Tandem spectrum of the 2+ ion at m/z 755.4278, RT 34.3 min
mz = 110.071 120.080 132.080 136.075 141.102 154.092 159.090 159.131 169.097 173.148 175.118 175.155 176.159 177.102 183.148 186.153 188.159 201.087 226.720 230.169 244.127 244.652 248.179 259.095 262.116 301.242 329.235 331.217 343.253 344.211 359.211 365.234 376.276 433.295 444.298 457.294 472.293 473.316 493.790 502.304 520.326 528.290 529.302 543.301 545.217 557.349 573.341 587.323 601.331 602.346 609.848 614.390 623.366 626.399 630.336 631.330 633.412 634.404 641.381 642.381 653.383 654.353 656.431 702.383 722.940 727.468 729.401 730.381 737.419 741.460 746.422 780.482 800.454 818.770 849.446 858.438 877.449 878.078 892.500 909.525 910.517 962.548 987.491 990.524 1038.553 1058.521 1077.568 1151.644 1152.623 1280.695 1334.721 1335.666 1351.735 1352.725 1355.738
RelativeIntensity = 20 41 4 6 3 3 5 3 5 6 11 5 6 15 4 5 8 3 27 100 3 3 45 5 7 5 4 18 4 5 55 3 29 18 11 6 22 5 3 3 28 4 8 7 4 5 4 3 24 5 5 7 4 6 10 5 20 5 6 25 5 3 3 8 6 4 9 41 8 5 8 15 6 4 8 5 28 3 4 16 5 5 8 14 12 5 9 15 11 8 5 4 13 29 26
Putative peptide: [+229.1629]-EIEEFLSGK[+229.1629]
Assignment confidence: secure, 99%
Modified residues: a TMT 6/10/11-plex tag on the N-terminus and a TMT 6/10/11-plex tag on K9 | Stretches of unproven order: none
Matched peaks: [(376.276, "y1"), (433.295, "y2"), (520.326, "y3"), (633.412, "y4"), (780.482, "y5"), (909.525, "y6"), (1038.553, "y7"), (1151.644, "y8"), (359.211, "b1"), (472.293, "b2"), (601.331, "b3"), (730.381, "b4"), (877.449, "b5"), (990.524, "b6"), (1077.568, "b7"), (892.500, "y6-NH3"), (331.217, "a1"), (444.298, "a2"), (573.341, "a3"), (702.383, "a4"), (849.446, "a5"), (962.548, "a6"), (746.422, "precursor-H2O^2"), (259.095, "int. EE"), (120.080, "F immonium"), (230.169, "tag ion"), (634.404, "y4 M+1"), (910.517, "y6 M+1")]

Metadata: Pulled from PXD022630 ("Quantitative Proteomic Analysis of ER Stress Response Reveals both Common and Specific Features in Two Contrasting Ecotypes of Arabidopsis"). Organism: Arabidopsis thaliana. Sample conditions: material: whole seedlings. For digestion, trypsin was used. Spectra from Q Exactive, fragmentation method HCD.